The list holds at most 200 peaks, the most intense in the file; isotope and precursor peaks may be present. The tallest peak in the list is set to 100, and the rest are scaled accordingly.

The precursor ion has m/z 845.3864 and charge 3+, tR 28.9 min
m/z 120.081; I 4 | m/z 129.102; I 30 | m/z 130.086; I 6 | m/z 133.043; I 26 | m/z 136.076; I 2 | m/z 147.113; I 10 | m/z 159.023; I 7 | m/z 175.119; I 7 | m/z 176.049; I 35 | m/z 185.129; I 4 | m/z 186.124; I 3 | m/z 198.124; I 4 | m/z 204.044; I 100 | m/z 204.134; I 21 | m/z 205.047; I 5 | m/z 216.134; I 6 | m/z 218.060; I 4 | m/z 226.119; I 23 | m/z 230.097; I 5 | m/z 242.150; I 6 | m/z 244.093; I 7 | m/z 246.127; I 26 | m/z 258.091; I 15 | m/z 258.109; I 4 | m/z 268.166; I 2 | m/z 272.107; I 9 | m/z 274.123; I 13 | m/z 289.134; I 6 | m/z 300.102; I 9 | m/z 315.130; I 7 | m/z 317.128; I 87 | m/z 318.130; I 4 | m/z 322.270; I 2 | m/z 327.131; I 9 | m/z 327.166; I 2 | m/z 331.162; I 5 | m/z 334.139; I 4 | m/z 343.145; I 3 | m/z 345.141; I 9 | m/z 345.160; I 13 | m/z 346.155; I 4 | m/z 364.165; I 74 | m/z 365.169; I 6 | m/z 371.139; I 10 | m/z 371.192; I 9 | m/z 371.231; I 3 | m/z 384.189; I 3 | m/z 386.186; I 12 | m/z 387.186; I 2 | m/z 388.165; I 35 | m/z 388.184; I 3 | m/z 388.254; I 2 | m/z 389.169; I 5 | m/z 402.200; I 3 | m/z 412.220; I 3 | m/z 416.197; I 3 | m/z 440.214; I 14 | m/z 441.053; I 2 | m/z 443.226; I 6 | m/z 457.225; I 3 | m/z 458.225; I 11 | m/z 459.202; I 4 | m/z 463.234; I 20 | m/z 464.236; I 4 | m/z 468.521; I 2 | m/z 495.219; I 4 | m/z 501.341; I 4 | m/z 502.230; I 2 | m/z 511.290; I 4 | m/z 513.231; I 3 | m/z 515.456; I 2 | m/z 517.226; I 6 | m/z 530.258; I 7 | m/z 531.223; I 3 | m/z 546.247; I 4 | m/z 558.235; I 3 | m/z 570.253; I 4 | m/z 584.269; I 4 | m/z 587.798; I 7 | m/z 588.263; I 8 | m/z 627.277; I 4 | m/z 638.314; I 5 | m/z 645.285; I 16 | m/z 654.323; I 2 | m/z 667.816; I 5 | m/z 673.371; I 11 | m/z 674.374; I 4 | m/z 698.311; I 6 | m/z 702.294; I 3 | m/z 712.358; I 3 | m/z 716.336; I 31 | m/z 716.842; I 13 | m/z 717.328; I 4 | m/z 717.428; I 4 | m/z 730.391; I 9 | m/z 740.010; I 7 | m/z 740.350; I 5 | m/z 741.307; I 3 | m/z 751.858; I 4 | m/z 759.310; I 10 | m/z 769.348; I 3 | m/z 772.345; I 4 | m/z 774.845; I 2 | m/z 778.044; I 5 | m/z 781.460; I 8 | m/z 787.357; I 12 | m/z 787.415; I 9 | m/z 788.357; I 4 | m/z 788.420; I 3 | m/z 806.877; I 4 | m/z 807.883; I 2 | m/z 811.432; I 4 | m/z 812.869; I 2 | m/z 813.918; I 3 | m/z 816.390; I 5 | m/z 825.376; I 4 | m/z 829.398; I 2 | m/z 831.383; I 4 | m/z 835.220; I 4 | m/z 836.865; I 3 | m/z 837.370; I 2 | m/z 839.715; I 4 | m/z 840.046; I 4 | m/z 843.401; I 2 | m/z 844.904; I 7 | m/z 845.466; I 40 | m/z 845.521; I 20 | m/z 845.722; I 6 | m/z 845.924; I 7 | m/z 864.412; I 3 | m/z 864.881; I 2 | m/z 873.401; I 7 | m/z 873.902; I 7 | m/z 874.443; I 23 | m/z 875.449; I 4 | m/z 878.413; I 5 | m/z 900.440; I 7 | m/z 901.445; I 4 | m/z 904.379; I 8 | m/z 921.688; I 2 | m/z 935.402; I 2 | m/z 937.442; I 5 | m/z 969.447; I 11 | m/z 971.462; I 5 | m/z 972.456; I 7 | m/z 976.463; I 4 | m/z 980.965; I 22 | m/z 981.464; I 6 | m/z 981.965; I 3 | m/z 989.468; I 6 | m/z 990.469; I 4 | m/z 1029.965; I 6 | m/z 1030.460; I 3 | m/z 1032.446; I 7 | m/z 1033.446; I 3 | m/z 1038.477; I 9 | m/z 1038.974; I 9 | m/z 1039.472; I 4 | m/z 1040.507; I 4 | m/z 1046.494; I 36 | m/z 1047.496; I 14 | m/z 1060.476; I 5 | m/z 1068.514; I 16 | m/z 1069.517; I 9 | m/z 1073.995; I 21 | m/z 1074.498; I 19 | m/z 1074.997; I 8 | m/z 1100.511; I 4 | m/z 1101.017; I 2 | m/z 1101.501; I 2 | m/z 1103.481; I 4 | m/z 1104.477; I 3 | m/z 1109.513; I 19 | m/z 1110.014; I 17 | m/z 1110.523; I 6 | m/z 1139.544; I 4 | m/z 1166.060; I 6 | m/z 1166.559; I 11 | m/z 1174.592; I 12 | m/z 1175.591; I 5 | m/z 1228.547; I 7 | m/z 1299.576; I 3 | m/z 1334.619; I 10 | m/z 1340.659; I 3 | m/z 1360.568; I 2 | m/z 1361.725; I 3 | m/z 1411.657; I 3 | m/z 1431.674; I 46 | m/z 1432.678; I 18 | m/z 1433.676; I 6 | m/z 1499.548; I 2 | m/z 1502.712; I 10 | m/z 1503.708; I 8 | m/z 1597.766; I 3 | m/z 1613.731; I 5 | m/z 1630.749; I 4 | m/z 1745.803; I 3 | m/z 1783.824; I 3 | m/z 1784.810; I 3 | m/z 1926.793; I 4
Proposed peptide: [+43.0058]-C[+57.0215]LAADSKDQAPC[+57.0215]KGDSGGPLVC[+57.0215]GK
Certainty: 0.99
Modified residues: carbamylation on the N-terminus, carbamidomethylation on C1, carbamidomethylation on C12 and carbamidomethylation on C22
Precursor error: +0.6 ppm
Explained intensity: 66%
Bonds covered: 22 of 23
Organism: Homo sapiens
Neutral mass: 2533.137 Da
Peak annotations: 204.044 (b1+); 317.128 (b2+); 364.165 (y3+); 1431.674 (y14+); 1046.494 (y11+); 388.165 (b3+); 176.049 (a1+); 716.336 (y14++); 129.102 (y1-H2O+); 133.043 (immonium C(cam)); 874.443 (y9+); 980.965 (y19++); 204.134 (y2+); 1073.995 (y21++); 463.234 (y4+); 1109.513 (y22++); 1074.498 (y21++ isotope); 1432.678 (y14+ isotope); 1110.014 (y22++ isotope); 258.091 (int PC[+57.0215]); 1047.496 (y11+ isotope); 716.842 (y14++ isotope); 1174.592 (y12+); 386.186 (int PC[+57.0215]K); 1166.559 (y23++ isotope); 673.371 (y6+); 1502.712 (y15+); 147.113 (y1+); 1334.619 (y13+); 730.391 (y7+); 345.141 (int AADS); 787.415 (y8+); 1038.974 (y20++ isotope); 1038.477 (y20++); 371.192 (int LAAD); 1074.997 (y21++ 2nd isotope); 904.379 (b8+); 1503.708 (y15+ isotope); 873.401 (y17++); 740.010 (y22+++); 587.798 (y12++); 1032.446 (b9+); 244.093 (int DQ); 873.902 (y17++ isotope); 315.130 (int DQA); 443.226 (int KDQA); 1433.676 (y14+ 2nd isotope); 981.464 (y19++ isotope); 1166.060 (y23++); 216.134 (int SK); 365.169 (y3+ isotope); 989.468 (y10+); 289.134 (a2+); 130.086 (y1-NH3+); 1029.965 (y20-NH3++); 1110.523 (y22++ 2nd isotope); 937.442 (y18++); 1175.591 (y12+ isotope); 1613.731 (y16-NH3+); 971.462 (y10-H2O+); 230.097 (int PC[+57.0215]-CO); 205.047 (b1+ isotope); 389.169 (b3+ isotope); 667.816 (y13++); 331.162 (int DSK); 740.350 (y22+++ isotope); 875.449 (y9+ isotope); 346.155 (y3-H2O+); 459.202 (b4+); 1100.511 (y22-H2O++); 1103.481 (b10+); 990.469 (y10+ isotope); 839.715 (prec-NH3+++); 840.046 (prec-NH3+++ isotope); 674.374 (y6+ isotope); 1039.472 (y20++ 2nd isotope); 806.877 (y16-H2O++); 751.858 (y15++); 258.109 (int AAD); 464.236 (y4+ isotope); 318.130 (b2+ isotope); 198.124 (int SK-H2O); 185.129 (int LA); 218.060 (int C[+57.0215]G); 402.200 (int ADSK); 186.124 (y2-H2O+); 1033.446 (b9+ isotope); 1030.460 (y20-NH3++ isotope); 1104.477 (b10+ isotope); 981.965 (y19++ 2nd isotope); 1745.803 (y17+); 558.235 (int PC[+57.0215]KGD); 388.184 (int KGDS); 788.420 (y8+ isotope); 457.225 (int APC[+57.0215]K); 1360.568 (b12+); 864.881 (y17-NH3++); 268.166 (int GPL); 1101.017 (y22-H2O++ isotope); 387.186 (int PC[+57.0215]K isotope)

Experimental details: Organism(s): Homo sapiens. The sample: clinical group: histologically normal; time: adult; material: natural killer cells; extract: basic reversed-phase peptide fractionation; method: basic reversed-phase fractionation, LTQ Orbitrap Elite; fraction: 20. Fragmentation mode: HCD.